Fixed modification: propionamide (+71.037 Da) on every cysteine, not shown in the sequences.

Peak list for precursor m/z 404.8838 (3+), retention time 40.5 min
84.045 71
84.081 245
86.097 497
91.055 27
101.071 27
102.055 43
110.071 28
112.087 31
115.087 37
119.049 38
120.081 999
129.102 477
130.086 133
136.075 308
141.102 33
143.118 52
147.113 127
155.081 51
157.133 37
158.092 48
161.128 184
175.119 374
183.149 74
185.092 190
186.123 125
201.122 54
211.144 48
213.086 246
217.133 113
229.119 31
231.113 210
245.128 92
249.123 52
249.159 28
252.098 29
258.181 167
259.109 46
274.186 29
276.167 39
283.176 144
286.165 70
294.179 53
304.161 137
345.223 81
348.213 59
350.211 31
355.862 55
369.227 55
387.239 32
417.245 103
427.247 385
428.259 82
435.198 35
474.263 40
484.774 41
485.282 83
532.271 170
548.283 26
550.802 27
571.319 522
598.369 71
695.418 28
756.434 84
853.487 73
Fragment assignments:
  84.045 E-H2O immonium
  84.081 K-NH3 immonium
  86.097 L/I immonium
  102.055 E immonium
  112.087 R-NH3 immonium
  120.081 F immonium
  155.081 internal-PG
  158.092 y1-NH3
  175.119 y1
  185.092 internal-PD-CO
  186.123 internal-GK
  213.086 internal-PD
  217.133 a2
  245.128 b2
  283.176 internal-PGK
  286.165 y5++
  345.223 y3
  350.211 y6++
  355.862 y10+++
  427.247 y8++
  474.263 y4
  571.319 y5
  756.434 y7
  853.487 y8
Ranking:
- FPDPGKPEGIR | 0.99
Mods: none | Elemental formula: C55H85N15O16 | Error: -0.2 ppm | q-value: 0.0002 | Source protein: ABC transporter domain-containing protein (PANT1444_LOCUS14622, A0A7S0EZM8) | Order not shown by the fragments: G9-I10

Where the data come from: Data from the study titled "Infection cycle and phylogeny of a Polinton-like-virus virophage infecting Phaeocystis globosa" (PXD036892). Sample conditions: method: Q Exactive HF. Digested with trypsin. Fragmentation | HCD.